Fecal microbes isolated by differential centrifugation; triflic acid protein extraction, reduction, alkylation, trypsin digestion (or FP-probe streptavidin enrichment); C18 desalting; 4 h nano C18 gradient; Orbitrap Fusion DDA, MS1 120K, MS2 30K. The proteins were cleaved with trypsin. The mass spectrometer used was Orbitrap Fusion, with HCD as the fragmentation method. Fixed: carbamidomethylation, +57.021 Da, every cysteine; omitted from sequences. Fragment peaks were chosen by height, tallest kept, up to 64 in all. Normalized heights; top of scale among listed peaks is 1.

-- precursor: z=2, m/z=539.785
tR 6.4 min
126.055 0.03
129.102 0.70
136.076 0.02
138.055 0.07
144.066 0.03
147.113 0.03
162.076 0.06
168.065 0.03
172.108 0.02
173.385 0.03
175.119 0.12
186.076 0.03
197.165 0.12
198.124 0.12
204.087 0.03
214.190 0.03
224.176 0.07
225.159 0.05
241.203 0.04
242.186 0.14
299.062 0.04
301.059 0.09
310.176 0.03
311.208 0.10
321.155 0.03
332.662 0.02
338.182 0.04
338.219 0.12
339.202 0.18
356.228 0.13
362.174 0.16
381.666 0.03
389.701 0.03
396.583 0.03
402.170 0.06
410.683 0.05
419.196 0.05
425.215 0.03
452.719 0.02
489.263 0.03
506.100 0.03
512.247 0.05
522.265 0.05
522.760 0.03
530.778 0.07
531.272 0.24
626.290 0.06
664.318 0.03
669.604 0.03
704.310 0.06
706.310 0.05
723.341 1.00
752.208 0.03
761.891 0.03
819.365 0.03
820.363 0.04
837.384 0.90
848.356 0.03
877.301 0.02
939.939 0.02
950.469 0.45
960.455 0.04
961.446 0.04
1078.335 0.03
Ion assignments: 136.08 is immonium Y | 175.12 is y1 | 214.19 is a2 | 224.18 is b2-H2O | 225.16 is b2-NH3 | 242.19 is b2 | 321.16 is y2-NH3 | 338.18 is y2 | 338.22 is b3-H2O | 339.20 is b3-NH3 | 356.23 is b3 | 362.17 is y6^2+ | 410.68 is y7-NH3^2+ | 419.20 is y7^2+ | 425.22 is y3 | 512.25 is y4 | 530.78 is precursor-H2O^2+ | 531.27 is precursor-NH3^2+ | 626.29 is y5 | 706.31 is y6-NH3 | 723.34 is y6 | 820.36 is y7-NH3 | 837.38 is y7 | 950.47 is y8
Interpretation: KLNPNSSYR [0.99]
Mods: none
Explained intensity: 64%
Bonds covered: 8 of 8
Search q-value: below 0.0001
Precursor neutral mass: 1077.555 Da
Order taken from the database: none